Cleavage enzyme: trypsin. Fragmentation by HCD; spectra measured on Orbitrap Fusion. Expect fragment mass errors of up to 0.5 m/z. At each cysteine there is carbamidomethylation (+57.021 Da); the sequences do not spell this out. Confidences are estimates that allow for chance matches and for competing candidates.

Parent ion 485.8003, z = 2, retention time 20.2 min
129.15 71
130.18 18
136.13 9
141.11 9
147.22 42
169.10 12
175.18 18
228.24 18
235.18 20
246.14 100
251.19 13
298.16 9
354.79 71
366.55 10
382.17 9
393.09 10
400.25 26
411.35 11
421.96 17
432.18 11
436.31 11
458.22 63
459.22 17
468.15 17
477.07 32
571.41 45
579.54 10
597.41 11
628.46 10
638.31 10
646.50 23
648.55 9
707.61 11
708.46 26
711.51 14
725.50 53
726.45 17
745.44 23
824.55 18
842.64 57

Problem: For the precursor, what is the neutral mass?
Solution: The neutral mass is 969.586 Da, from (m/z − 1.00728) × 2.

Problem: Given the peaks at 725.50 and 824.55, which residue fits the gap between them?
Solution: The gap equals 99.05 and corresponds to valine (V), which has a residue mass of 99.07.

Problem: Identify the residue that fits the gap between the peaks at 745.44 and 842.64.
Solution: Peak-to-peak difference 97.20; matches proline (P), residue mass 97.05.

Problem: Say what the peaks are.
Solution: y1 (147.22), y2 (246.14), y4 (432.18), y6 (646.50), y7 (745.44), y8 (842.64), y8^2 (421.96), b7 (725.50), b8 (824.55), y1-H2O (129.15), y2-H2O (228.24), y6-H2O (628.46), b7-H2O (707.61), b7-NH3 (708.46), parent-H2O^2 (477.07), b7+i (726.45)

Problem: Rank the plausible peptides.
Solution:
1. KPVTLADVK	very strong

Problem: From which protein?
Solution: Formate--tetrahydrofolate ligase (fhs, A9VZT0), residues 231 to 239.